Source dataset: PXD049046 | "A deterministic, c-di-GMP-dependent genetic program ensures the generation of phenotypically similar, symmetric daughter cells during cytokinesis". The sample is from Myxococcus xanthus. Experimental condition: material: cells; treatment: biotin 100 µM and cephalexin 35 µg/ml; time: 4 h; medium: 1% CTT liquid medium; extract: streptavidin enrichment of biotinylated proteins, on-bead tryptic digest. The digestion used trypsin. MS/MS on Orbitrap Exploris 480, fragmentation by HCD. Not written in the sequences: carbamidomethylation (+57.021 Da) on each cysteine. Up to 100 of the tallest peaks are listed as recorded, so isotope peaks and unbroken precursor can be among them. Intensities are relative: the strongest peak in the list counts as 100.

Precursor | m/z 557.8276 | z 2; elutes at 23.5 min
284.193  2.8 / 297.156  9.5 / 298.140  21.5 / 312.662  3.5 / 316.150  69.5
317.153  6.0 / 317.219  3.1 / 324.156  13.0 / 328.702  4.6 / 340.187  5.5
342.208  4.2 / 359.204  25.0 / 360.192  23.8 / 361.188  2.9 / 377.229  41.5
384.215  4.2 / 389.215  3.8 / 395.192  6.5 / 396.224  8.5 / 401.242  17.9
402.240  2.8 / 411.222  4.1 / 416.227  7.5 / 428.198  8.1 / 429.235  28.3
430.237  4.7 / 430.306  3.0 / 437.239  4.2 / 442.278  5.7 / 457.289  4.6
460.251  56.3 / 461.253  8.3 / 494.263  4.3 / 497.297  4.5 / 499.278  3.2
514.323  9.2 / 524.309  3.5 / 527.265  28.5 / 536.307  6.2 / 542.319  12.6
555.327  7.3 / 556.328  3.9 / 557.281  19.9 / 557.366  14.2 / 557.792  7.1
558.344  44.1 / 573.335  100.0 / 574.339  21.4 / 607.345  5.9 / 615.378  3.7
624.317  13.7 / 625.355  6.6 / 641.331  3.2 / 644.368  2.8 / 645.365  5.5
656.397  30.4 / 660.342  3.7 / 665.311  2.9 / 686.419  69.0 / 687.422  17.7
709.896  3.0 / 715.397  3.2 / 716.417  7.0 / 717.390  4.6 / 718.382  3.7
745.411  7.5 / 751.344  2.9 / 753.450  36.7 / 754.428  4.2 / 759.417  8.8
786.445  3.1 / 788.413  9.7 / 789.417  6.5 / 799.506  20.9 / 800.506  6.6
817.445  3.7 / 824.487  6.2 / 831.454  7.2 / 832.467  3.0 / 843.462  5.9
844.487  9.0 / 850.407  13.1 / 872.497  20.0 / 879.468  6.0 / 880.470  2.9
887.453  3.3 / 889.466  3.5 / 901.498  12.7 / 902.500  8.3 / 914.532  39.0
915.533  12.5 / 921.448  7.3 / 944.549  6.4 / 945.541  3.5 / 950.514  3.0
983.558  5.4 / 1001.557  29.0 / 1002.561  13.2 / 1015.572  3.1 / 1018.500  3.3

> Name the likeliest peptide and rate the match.
LSDLLLTPSR
Certainty: confident, 99%

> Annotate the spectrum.
b3-H2O (298.140), b3 (316.150), b3 M+1 (317.153), y3 (359.204), a4 (401.242), b4-H2O (411.222), b4 (429.235), b4 M+1 (430.237), y4 (460.251), y4 M+1 (461.253), a5 (514.323), b5-H2O (524.309), b5 (542.319), y5-H2O (555.327), y5-H2O M+1 (556.328), y5 (573.335), y5 M+1 (574.339), y6 (686.419), y6 M+1 (687.422), y7 (799.506), y7 M+1 (800.506), y8 (914.532), y8 M+1 (915.533), y9-H2O (983.558), y9 (1001.557), y9 M+1 (1002.561)
Probably co-isolated: VPAQMPPEAPPELVAK, 3+, precursor 558.63. Ions: y3 (317.219), b4 (396.224), y4 (430.306), b5 (527.265), b6 (624.317), y6 (656.397), y7 (753.450), y8 (824.487), b8 (850.407), b9 (921.448), b10 (1018.500)